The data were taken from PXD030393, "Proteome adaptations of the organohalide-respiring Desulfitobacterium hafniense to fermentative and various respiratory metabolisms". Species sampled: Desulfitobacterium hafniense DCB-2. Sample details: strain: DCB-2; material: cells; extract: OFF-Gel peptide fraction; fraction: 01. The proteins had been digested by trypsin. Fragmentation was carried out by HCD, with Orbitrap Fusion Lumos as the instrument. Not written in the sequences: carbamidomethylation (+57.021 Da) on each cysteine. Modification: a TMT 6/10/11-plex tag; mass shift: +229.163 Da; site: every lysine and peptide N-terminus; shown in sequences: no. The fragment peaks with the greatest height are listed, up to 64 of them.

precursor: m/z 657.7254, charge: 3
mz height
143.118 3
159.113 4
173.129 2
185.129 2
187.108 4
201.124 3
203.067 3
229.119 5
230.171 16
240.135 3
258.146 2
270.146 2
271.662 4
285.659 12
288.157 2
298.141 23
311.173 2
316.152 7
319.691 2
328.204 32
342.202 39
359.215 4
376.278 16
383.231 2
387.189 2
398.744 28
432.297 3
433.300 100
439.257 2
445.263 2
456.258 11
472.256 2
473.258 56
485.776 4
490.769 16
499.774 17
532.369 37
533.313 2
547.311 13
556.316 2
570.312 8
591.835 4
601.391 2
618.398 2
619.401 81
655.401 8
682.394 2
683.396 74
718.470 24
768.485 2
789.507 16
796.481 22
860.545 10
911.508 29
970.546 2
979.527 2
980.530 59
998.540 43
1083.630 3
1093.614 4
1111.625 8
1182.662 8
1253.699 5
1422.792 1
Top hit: ENPILDSLAAVSVGK (confidence 99%)
Elemental formula: C82[13C]8H153N19[15N]2O27 | Monoisotopic mass: 1970.1454 Da | Error: +4.6 ppm | Intensity explained: 81% | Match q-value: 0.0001
Fragment matches: y2 = 433.300, y4 = 619.401, b4 = 683.396, b7-H2O = 980.530, b2 = 473.258, b7 = 998.540, internal ILD = 342.202, y3 = 532.369, b6 = 911.508, y5 = 718.470, internal LDS-H2O = 298.141, b5 = 796.481, y1 = 376.278, y6 = 789.507, intact tag = 230.171, y7 = 860.545, a4 = 655.401, b9 = 1182.662, b3 = 570.312, b8 = 1111.625, internal LDS = 316.152, internal LD = 229.119, b10 = 1253.699, b1 = 359.215, internal VS-CO = 159.113, b8-H2O = 1093.614, internal VS = 187.108, internal AVS-H2O = 240.135, internal DS = 203.067, a8 = 1083.630, internal SL = 201.124, y4-H2O = 601.391, a7 = 970.546, internal SL-CO = 173.129, internal PILD = 439.257, internal AVS = 258.146, a5 = 768.485, internal DSLA = 387.189, a2 = 445.263, internal LA = 185.129